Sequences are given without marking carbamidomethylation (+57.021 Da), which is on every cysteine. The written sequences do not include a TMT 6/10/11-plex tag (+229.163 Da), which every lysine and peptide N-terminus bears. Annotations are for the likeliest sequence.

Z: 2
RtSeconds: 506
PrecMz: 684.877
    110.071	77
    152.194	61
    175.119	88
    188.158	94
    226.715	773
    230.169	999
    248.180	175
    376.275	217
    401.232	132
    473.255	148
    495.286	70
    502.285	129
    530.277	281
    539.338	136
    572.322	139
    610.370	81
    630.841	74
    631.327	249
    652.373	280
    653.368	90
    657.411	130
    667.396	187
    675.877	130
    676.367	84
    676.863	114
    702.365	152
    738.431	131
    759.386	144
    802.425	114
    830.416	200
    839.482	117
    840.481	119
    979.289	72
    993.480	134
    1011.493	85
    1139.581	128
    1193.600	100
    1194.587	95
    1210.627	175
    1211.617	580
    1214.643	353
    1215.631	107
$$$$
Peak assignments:
* 230.169 = tag ion
* 376.275 = y1
* 401.232 = b2
* 502.285 = a3
* 530.277 = b3
* 539.338 = y2
* 610.370 = y3
* 631.327 = b4
* 667.396 = y4
* 675.877 = precursor-H2O++
* 676.367 = precursor-NH3++
* 676.863 = precursor-NH3++ M+1
* 702.365 = b5
* 738.431 = y5
* 759.386 = b6
* 802.425 = a7
* 830.416 = b7
* 839.482 = y6
* 840.481 = y6 M+1
* 993.480 = b8
Candidate: GNETAGAYK
Probability correct: 0.99
PTMs: only the fixed ones; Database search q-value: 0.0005; Neutral mass: 1367.739 Da

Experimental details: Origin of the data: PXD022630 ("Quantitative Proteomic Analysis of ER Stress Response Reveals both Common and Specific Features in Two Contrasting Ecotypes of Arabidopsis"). Sample source (organism): Arabidopsis thaliana. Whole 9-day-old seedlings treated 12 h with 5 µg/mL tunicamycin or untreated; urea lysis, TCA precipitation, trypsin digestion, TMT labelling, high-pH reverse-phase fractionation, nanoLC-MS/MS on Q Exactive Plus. Recorded for this sample: material: whole seedlings. Proteins were subjected to digestion with trypsin. These are HCD spectra.